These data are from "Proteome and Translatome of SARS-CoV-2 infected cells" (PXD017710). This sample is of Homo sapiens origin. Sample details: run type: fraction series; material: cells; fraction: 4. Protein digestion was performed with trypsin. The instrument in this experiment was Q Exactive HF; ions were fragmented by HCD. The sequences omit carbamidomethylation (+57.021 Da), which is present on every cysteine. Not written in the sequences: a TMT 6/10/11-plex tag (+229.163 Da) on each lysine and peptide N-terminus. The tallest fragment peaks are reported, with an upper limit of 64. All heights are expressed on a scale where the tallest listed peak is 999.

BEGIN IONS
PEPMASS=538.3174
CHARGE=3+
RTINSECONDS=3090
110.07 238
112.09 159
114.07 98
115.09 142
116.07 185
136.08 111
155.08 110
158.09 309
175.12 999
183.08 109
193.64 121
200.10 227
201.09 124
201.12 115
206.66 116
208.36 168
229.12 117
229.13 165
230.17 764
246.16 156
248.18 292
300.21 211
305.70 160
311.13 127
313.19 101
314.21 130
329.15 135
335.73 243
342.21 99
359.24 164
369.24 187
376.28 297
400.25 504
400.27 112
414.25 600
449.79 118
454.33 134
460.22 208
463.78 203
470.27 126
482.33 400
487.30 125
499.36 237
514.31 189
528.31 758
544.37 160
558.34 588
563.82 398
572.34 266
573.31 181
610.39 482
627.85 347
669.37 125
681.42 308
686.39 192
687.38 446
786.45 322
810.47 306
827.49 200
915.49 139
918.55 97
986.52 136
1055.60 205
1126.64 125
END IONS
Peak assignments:
175.12: y1 +R
246.16: y2 +A
359.24: y3 +L
487.30: y4 +Q
558.34: y5 +A
687.38: y6 +E
786.45: y7 +V
915.49: y8 +E
986.52: y9 +A
193.64: b1 2+ +R
499.36: b2 +I
314.21: b3 2+ +Q
827.49: b5 +AE
414.25: b5 2+
463.78: b6 2+ +V
1055.60: b7 +E
528.31: b7 2+
1126.64: b8 +A
563.82: b8 2+
627.85: b9 2+ +Q
158.09: y1-NH3
229.13: y2-NH3
342.21: y3-NH3
470.27: y4-NH3
669.37: y6-H2O
482.33: b2-NH3
610.39: b3-NH3
305.70: b3-NH3 2+
681.42: b4-NH3
810.47: b5-NH3
183.08: AE-H2O internal
200.10: QA internal
201.09: AE internal
201.12: EV-CO internal
229.12: EV internal
311.13: QAE-H2O internal
313.19: IQA internal
329.15: QAE internal
112.09: imm(R-NH3)
230.17: tag ion
Possible identities:
- RIQAEVEAQLAR (prob. 0.99)
Modifications: only the fixed ones; Calculated mass: 1611.9259 Da; Matched intensity: 70%; Cleavages seen: 11 of 11; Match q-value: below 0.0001; Protein's organism: Homo sapiens; Neutral mass: 1611.930 Da; Order taken from the database: none